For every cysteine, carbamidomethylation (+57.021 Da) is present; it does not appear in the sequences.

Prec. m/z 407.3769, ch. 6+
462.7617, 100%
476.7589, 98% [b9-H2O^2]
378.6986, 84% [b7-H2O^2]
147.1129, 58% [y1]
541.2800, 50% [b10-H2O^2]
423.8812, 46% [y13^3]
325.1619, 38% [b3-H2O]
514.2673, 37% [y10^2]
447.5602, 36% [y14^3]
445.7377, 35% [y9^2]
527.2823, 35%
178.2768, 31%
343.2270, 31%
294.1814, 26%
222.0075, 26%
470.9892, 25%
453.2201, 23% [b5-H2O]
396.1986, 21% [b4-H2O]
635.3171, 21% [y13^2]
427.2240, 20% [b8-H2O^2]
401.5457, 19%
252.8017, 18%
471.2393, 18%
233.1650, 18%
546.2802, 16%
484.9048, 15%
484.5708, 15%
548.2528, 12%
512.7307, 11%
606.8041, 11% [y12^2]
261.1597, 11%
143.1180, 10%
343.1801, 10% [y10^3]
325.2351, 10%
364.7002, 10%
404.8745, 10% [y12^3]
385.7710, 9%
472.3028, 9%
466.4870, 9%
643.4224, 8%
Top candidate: EGRAGFRPVEAGGQHGGRSGETVK (confidence 90%)
Mods: none; Chemical formula: C101H163N37O34; Calculated monoisotopic mass: 2438.2163 Da; Explained intensity: 55%; Backbone bonds with an ion: 6 of 23; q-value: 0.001; Taxon: Homo sapiens; Order not fixed by the main ion series: E1-E10, G13-Q14, G16-V23

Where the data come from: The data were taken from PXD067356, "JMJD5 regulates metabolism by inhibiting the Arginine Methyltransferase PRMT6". The study covers Homo sapiens and Mus musculus. Sample conditions: genotype: JMJD5 wild type. Proteins were digested with trypsin. Instrument: Orbitrap Fusion Lumos; fragmentation: HCD.